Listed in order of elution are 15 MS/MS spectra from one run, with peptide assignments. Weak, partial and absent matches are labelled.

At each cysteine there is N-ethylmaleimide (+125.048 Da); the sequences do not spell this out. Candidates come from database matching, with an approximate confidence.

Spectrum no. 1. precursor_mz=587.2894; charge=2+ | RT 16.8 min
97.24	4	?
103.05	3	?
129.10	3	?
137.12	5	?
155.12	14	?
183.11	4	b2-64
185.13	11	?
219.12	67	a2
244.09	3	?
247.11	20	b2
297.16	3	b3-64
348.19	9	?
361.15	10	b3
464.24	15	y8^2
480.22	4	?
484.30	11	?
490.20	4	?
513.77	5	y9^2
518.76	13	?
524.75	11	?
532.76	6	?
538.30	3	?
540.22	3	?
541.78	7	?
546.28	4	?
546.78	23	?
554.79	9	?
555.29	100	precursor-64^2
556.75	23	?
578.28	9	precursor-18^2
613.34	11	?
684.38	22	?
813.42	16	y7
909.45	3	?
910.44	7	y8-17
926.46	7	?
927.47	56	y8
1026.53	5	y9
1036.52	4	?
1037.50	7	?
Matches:
#1 M(ox)VNGGHLHHR - 90%

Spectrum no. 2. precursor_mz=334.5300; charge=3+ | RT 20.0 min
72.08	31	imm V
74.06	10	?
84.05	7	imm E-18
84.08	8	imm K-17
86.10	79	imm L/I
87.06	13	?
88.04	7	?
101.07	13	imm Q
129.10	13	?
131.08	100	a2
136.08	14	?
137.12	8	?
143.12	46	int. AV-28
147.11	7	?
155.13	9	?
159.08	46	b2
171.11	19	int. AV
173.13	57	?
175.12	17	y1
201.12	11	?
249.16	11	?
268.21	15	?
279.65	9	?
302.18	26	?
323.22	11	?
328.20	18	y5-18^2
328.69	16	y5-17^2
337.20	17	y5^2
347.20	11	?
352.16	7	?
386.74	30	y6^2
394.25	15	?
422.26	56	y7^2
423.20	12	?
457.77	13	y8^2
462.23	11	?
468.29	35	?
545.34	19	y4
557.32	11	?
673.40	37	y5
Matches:
#1 SAAVQELKR - 99%

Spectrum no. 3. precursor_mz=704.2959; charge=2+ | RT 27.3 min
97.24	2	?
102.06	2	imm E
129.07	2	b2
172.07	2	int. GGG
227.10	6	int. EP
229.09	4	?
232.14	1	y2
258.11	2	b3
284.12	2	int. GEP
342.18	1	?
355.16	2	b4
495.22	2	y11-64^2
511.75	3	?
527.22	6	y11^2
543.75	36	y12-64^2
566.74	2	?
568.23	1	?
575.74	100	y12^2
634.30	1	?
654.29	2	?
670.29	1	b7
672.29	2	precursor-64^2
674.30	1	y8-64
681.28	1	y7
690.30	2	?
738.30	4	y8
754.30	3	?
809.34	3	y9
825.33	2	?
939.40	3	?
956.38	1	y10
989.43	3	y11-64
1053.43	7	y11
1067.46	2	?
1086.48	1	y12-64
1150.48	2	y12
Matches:
#1 AGEPPM(ox)AGGGM(ox)GMGR - 55%
#2 AGEPPM(ox)AGGGMGM(ox)GR - 40%
Positional isomers that this scan does not fully resolve.

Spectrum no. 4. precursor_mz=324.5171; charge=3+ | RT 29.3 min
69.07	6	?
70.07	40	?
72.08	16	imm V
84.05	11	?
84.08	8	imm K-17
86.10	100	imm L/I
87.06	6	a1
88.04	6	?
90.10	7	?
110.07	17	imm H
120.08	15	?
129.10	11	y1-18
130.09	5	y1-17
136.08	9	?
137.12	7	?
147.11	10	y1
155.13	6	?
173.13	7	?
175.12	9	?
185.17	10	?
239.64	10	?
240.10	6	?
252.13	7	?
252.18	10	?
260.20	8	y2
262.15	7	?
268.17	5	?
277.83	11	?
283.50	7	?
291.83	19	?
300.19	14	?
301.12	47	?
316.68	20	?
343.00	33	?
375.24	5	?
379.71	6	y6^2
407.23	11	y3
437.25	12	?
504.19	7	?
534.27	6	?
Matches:
#1 NVHTIM(ox)LK - 98%

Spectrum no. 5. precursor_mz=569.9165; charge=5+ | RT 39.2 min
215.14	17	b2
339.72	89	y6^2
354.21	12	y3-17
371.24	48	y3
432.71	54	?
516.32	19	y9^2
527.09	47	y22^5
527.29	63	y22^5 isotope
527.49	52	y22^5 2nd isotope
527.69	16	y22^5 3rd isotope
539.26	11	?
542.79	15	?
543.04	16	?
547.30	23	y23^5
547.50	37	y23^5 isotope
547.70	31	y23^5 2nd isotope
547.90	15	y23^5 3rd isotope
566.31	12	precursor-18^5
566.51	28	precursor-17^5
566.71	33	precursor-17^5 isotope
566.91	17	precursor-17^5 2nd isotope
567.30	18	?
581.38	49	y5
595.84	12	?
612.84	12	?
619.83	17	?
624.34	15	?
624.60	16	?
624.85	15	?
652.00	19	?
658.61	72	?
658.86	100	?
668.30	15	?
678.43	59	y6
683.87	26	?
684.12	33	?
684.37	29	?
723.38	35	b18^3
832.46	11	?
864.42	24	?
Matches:
#1 LTHDLQEKEHQQAQKPQKPPLPVR - 60%

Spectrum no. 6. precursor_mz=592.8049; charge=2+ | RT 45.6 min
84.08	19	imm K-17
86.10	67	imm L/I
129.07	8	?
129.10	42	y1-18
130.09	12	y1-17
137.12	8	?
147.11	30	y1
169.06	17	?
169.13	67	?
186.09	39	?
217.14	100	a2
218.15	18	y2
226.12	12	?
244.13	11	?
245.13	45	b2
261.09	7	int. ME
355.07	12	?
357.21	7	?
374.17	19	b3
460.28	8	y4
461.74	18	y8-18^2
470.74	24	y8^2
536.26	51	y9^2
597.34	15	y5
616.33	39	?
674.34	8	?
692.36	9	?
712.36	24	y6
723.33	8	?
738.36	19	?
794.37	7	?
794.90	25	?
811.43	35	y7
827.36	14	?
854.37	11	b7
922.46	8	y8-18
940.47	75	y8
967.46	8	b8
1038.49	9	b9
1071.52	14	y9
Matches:
#1 LMEVDHEIAK - 99%

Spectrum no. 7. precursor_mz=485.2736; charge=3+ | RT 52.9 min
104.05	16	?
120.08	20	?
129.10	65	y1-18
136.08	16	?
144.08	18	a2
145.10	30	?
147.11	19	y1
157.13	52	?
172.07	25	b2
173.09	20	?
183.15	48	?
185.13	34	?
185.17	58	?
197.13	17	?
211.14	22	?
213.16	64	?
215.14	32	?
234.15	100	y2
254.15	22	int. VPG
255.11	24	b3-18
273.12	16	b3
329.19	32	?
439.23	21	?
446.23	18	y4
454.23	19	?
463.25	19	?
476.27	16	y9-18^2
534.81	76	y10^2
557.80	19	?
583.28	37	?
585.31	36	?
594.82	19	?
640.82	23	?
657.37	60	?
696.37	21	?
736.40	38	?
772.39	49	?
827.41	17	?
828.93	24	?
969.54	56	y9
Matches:
#1 NGTIVPGLQKPDSK - 99%

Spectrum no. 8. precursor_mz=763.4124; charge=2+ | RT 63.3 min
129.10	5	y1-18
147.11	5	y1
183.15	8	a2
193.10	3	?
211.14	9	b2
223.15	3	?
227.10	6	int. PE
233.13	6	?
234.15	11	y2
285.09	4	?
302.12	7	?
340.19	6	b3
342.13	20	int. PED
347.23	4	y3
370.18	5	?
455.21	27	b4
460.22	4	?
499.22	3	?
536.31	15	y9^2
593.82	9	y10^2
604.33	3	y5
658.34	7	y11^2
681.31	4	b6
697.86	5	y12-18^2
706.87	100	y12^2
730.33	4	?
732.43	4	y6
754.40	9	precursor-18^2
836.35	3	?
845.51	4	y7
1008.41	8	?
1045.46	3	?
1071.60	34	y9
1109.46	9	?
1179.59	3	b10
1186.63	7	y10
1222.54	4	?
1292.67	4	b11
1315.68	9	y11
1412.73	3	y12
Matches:
#1 IPEDPELKQELSK - 99%

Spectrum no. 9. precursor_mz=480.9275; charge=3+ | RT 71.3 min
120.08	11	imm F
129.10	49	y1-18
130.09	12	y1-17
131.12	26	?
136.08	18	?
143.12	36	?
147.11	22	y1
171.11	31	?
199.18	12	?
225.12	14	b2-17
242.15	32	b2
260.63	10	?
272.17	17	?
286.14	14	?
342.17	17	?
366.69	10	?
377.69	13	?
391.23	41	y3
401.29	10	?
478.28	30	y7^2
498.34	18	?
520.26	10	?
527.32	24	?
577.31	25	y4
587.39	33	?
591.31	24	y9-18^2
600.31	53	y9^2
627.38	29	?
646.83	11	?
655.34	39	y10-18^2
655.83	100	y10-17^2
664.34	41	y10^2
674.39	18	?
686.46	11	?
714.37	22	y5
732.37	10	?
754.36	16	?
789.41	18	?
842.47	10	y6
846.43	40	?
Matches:
#1 IQEDIKHWPFK - 99%

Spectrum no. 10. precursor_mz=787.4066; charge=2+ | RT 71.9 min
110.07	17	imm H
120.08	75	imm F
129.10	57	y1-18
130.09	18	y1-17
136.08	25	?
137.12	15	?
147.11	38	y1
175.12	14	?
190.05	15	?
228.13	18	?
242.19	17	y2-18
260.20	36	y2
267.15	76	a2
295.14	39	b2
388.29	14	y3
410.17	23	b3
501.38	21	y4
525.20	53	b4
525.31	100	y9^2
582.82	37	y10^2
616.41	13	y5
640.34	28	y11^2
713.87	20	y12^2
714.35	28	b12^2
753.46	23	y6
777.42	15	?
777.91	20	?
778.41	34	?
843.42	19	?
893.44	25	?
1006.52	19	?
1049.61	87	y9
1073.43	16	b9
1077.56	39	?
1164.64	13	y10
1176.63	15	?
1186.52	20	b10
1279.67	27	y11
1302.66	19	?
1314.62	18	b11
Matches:
#1 FFDDPAQHDLKLK - 99%

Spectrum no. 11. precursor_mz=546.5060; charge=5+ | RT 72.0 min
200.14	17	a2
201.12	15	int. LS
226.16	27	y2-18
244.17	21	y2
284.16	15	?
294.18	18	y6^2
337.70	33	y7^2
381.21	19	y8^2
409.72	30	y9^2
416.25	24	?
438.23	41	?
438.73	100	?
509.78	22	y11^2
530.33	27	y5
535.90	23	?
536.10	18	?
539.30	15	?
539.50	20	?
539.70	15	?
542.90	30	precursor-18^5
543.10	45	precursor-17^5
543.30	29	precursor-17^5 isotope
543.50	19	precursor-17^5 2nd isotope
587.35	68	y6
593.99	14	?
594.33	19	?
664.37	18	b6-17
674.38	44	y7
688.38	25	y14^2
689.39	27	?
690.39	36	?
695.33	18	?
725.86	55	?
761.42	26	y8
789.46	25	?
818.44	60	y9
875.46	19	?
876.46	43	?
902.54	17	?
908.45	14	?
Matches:
#1 QVDKPLSSTATPKPFISLGSSGGTKPK - 90%

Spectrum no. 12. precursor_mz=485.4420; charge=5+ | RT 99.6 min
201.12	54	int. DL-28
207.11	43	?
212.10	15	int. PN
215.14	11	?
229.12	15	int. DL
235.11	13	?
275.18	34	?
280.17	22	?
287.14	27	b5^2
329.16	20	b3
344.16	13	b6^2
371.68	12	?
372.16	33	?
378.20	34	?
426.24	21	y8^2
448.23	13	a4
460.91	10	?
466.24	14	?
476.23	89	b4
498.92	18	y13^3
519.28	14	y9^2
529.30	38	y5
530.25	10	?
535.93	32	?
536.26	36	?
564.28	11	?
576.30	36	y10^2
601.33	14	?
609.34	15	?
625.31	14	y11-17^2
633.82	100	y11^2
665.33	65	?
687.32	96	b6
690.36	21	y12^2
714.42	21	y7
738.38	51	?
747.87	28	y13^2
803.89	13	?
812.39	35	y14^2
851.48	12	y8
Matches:
#1 GRDFPNIEDLDNWHGKPLGDK - 99%

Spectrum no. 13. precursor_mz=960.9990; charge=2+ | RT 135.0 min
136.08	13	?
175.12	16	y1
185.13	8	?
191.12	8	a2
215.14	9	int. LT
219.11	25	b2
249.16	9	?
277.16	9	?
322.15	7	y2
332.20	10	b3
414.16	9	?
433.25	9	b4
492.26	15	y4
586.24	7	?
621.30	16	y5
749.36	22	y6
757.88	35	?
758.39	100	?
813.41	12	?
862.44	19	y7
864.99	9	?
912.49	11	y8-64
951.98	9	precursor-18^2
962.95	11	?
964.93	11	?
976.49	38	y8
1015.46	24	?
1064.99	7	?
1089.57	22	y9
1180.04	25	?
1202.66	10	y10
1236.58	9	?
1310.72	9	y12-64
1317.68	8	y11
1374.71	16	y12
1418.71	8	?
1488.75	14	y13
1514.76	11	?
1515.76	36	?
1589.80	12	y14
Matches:
#1 AFLTNGDLLNLQEGIM(ox)R - 99%

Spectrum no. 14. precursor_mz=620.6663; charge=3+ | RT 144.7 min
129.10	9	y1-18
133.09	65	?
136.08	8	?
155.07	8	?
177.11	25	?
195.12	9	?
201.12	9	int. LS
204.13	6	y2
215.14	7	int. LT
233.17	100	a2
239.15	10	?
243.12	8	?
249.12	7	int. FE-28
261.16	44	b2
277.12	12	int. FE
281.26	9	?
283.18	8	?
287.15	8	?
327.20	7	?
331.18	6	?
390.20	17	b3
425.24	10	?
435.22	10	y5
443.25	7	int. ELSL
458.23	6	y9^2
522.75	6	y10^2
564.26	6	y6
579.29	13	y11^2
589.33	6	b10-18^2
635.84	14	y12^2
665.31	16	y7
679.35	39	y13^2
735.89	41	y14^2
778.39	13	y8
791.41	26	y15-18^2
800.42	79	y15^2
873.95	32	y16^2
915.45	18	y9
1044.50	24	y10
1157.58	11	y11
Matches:
#1 LFELSLIEHLTESGSGK - 99%

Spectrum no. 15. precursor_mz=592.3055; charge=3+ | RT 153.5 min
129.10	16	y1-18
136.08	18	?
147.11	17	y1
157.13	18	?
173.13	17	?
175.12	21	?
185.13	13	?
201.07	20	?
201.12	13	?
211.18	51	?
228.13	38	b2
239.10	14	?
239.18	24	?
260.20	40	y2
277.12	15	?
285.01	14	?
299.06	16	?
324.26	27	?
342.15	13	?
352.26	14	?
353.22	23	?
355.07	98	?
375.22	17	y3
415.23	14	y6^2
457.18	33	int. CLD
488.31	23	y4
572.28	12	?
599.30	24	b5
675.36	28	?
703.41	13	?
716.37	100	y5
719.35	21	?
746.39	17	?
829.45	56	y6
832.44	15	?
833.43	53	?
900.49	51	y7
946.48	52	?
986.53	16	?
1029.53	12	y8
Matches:
#1 LNLEEFEALCLDLK - 99%

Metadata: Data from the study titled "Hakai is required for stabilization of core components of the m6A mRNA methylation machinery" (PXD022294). Sample source (organism): Drosophila melanogaster. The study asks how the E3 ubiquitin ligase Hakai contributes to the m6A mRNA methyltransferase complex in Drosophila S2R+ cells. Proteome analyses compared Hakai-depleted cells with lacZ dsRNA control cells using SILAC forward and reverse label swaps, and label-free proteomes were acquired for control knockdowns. Recorded for this sample: strain: S2R+; material: cells; silac mix: Hakai knockdown (heavy) vs lacZ control knockdown (light), forward. The digestion used trypsin. Note that the data were acquired on Q Exactive Plus with HCD fragmentation.